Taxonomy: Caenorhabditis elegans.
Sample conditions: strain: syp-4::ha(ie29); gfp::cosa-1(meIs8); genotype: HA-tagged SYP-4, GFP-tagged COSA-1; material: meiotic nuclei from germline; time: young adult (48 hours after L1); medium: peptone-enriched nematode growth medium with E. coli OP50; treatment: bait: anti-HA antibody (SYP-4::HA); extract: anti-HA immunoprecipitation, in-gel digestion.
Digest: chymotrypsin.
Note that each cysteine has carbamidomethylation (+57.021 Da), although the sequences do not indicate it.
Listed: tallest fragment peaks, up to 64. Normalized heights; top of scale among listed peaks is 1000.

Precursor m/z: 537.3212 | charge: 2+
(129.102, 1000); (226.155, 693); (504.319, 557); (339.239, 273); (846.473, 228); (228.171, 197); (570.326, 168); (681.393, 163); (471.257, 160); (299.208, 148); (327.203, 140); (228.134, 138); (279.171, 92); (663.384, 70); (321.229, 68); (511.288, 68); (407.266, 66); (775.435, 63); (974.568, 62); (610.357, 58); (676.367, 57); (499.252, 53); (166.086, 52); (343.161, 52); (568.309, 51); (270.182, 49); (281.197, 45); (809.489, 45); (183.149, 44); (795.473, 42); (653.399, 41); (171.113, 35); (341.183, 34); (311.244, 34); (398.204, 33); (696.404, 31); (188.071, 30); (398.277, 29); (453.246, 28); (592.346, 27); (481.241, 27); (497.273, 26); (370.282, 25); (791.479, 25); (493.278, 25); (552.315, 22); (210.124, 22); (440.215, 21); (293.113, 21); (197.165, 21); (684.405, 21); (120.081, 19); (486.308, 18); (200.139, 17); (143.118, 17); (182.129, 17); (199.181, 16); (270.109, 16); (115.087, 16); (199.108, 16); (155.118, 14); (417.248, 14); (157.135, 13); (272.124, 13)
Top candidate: VKAVGDPKLF
Assignment confidence: 99%
Could also be: n/a
Monoisotopic mass: 1072.6281 Da | Precursor error: -0.2 ppm | Intensity explained: 43% | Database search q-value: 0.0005 | Residues the ladder does not order: G5-D6
Ion assignments:
- 504.319: y4
- 339.239: internal PKL
- 846.473: y8
- 228.171: b2
- 570.326: b6
- 299.208: b3
- 228.134: internal AVG
- 279.171: y2
- 407.266: y3
- 775.435: y7
- 974.568: y9
- 676.367: y6
- 166.086: y1
- 343.161: internal AVGD
- 281.197: b3-H2O
- 795.473: b8
- 341.183: internal DPK
- 398.204: internal GDPK
- 398.277: b4
- 370.282: a4
- 552.315: b6-H2O
- 120.081: imm. F
- 486.308: y4-H2O
- 270.109: internal GDP
- 272.124: internal VGD